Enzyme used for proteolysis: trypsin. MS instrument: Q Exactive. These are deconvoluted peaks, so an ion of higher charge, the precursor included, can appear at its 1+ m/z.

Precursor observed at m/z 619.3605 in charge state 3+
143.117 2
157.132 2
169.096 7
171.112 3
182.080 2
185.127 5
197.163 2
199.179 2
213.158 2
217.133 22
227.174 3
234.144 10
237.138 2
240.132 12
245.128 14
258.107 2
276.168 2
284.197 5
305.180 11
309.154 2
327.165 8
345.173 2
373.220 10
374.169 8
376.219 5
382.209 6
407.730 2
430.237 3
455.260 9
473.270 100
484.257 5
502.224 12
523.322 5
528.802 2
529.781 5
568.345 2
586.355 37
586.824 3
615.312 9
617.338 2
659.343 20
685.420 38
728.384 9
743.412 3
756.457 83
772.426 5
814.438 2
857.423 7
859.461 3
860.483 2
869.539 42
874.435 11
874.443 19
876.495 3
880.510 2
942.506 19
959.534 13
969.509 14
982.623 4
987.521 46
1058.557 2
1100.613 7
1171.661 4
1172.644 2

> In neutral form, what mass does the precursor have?
Take the m/z, subtract 1.00728, multiply what remains by 3, and you get 1855.060 Da.

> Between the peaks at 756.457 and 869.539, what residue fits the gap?
The residue matching the gap of 113.082 is leucine or isoleucine (L/I), residue mass 113.084.

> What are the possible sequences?
PFKPFEQLLAVLPAASK (prob. 99%)

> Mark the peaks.
- y2, 234.144
- y3, 305.180
- y4, 376.219
- y5, 473.270
- y5(2+), 237.138
- y6, 586.355
- y7, 685.420
- y8, 756.457
- y9, 869.539
- y10, 982.623
- b2, 245.128
- b3, 373.220
- b5, 617.338
- b7, 874.443
- b8, 987.521
- b9, 1100.613
- b10, 1171.661
- y5-H2O, 455.260
- y6-H2O, 568.345
- b6-H2O, 728.384
- b7-NH3, 857.423
- b8-H2O, 969.509
- a2, 217.133
- a8, 959.534
- int. AV-CO, 143.117
- int. LA-CO, 157.132
- int. PA, 169.096
- int. AV, 171.112
- int. LA, 185.127
- int. LL-CO, 199.179
- int. VL, 213.158
- int. LL, 227.174
- int. PAA, 240.132
- int. EQ, 258.107
- int. FK, 276.168
- int. LAV, 284.197
- int. PAAS, 327.165
- int. PFE, 374.169
- int. PFEQ, 502.224
- int. PFEQL, 615.312

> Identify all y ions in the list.
y2, y3, y4, y5, y6, y7, y8, y9 and y10.

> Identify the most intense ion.
The signal at m/z 473.270 corresponds to y5, namely the last 5 residues (PAASK), charge 1+.

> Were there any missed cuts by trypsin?
No, none.